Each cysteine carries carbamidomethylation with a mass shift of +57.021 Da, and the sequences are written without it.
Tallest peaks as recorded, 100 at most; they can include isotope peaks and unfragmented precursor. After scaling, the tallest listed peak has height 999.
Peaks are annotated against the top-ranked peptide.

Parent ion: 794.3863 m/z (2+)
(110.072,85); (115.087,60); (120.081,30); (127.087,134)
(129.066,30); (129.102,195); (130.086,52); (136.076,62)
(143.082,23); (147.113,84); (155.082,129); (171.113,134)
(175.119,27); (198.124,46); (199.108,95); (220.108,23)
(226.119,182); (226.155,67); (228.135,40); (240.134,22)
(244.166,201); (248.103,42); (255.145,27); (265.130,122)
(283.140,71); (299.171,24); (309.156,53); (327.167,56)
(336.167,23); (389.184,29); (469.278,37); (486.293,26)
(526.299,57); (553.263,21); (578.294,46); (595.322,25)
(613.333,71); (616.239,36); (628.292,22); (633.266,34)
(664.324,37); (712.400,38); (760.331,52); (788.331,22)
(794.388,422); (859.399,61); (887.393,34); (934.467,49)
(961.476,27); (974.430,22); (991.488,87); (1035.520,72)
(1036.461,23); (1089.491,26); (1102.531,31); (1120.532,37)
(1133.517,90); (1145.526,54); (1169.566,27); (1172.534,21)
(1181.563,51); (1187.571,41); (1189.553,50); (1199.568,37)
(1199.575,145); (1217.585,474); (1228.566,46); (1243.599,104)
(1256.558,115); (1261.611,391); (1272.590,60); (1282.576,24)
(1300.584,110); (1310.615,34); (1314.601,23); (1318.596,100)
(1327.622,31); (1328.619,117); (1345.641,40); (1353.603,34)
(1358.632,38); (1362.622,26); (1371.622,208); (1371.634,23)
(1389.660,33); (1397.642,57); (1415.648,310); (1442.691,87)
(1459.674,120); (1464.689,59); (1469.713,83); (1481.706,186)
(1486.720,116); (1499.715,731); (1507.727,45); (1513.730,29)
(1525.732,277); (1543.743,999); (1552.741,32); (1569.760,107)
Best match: no reliable match
Neutral mass: 1586.758 Da

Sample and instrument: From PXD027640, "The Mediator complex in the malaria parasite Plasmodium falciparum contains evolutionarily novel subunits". This one is from Plasmodium falciparum 3D7. Conditions of this sample: strain: 3D7; genotype: PfMed31 HA-tagged; treatment: bait: PfMed31-HA. Proteolysis was carried out with trypsin. Note that the instrument was Q Exactive.